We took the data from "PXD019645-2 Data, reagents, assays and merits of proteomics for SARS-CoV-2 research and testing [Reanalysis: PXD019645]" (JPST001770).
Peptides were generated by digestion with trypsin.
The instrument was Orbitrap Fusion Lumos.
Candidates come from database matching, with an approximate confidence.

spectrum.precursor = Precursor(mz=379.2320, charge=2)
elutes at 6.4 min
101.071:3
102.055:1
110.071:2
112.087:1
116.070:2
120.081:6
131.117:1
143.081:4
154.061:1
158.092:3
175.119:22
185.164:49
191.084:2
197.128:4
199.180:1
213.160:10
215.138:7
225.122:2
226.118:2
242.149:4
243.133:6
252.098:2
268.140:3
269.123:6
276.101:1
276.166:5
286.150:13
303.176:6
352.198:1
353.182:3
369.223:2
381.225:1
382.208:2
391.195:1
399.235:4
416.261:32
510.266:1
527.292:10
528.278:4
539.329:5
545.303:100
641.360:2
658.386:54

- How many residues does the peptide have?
  Number of residues: 7.

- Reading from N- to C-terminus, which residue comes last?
  Arginine, written R.

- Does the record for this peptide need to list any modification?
  No, there is none to report.

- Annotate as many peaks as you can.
  102.06 = imm E | 112.09 = imm R-17 | 158.09 = y1-17 | 175.12 = y1 | 185.16 = a2 | 213.16 = b2 | 215.14 = LE-28 internal | 225.12 = LE-18 internal | 242.15 = LAG internal | 243.13 = LE internal | 286.15 = y3-17 | 303.18 = y3 | 399.24 = y4-17 | 416.26 = y4 | 527.29 = y5-18 | 528.28 = y5-17 | 545.30 = y5 | 641.36 = y6-17 | 658.39 = y6

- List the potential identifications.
  #1 VLELAGR	firm